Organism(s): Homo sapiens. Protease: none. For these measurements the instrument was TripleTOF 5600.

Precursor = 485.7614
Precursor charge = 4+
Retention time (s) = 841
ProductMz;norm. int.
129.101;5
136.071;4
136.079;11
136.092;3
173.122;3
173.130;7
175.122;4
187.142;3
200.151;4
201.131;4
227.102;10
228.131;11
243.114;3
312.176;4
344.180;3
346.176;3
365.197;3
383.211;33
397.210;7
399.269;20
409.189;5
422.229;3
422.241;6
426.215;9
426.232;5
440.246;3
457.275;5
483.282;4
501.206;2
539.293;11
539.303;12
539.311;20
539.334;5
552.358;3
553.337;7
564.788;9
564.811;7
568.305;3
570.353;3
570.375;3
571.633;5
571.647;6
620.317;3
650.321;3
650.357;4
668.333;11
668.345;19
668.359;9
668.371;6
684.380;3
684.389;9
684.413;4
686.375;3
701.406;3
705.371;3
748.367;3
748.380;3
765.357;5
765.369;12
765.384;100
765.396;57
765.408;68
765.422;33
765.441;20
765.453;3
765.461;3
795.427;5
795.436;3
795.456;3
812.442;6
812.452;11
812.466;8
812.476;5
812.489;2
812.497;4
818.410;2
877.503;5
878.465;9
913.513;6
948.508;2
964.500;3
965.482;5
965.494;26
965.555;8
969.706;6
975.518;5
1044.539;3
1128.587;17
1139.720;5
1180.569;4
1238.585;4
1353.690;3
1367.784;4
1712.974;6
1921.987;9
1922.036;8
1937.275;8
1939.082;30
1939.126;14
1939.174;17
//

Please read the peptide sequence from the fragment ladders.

The precursor's neutral mass is 1939.016 Da, given m/z 485.7614 and charge 4+.

From a start of water plus a proton (19.018), the y ions read from the C-terminal end:
y1 175.122: +156.104 = R
y2 312.176: +137.054 = H
y3 426.215: +114.039 = N
y4 539.303: +113.088 = L/I
y5 668.345: +129.042 = E
y6 765.396: +97.051 = P
y? 1128.587: +363.191 = an unread stretch
From: last y ion; to: whole peptide (MH+); difference: 811.44 = an unread stretch

b ions in order from the N-terminus, measured from a proton (1.007):
b2 228.131: +227.124 = possibly A + R, or L/I + N, or Q + V (order not shown)
b4 457.275: +229.144 = possibly K + T (order not shown)
b5 570.353: +113.078 = L/I
b6 684.413: +114.060 = N
b7 812.466: +128.053 = Q
b8 975.518: +163.052 = Y

b 975.518 plus y 765.396 differs from the neutral mass plus two protons by 200.12 = possibly L/I + S, or T + V (order not shown)

The steps fix [227.124 Da][229.144 Da]LNQY[200.12 Da]PELNHR, where a mass stands for residues that they leave open. L is written for L/I.

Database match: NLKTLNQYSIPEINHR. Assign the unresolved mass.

Gap 227.124 -> NL (227.127)
Gap 229.144 -> KT (229.143)
Gap 200.12 -> SI (200.116)
Peptide mass: 1939.028 Da (calculated).

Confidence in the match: secure, 99%
Explained peaks:
y1 +R 175.122
y2 +H 312.176
y3 +N 426.215
y4 +I 539.303
y5 +E 668.345
y6 +P 765.396
y6²⁺ 383.211
y9 +YSI 1128.587
y9²⁺ 564.788
y14³⁺ 571.647
y15²⁺ +L 913.513
b2 +NL 228.131
b4 +KT 457.275
b5 +L 570.353
b6 +N 684.413
b7 +Q 812.466
b8 +Y 975.518
y3-NH3 409.189
y6-NH3 748.380
y8-NH3 948.508
y10-NH3²⁺ 620.317
b4-NH3 440.246
b5-H2O 552.358
b5-NH3 553.337
b7-NH3 795.436
b9-H2O 1044.539